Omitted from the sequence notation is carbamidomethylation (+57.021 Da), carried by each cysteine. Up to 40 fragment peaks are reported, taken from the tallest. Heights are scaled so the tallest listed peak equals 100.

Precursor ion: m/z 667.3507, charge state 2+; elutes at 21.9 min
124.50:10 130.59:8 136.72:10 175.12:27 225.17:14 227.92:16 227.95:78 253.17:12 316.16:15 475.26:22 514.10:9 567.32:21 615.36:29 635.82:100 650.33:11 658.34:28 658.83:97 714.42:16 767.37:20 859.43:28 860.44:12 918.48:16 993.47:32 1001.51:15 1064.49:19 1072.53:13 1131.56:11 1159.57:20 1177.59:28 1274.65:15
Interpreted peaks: 658.83 [precursor-NH3++], 993.47 [y9], 658.34 [precursor-H2O++], 1177.59 [y11], 859.43 [b7], 175.12 [y1], 475.26 [y5], 567.32 [b5], 767.37 [y7], 1159.57 [b11], 1064.49 [y10], 316.16 [y3-NH3], 1001.51 [b9], 1072.53 [b10], 253.17 [b2-NH3]
Proposed peptide: RLAPEYEAAASR 99%
Precursor mass error: +6.2 ppm; Explained intensity: 53%; Bonds covered: 8 of 11; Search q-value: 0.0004; Protein: Protein disulfide-isomerase (GW7_18775, G5BM53); Order taken from the database: P4-E5, Y6-E7

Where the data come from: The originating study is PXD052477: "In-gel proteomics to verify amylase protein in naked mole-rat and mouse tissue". The study's record names Mus musculus and Heterocephalus glaber. The sample: extract: in-gel tryptic digest. Proteins were cut into peptides with trypsin. Acquisition: HCD on Orbitrap Exploris 480.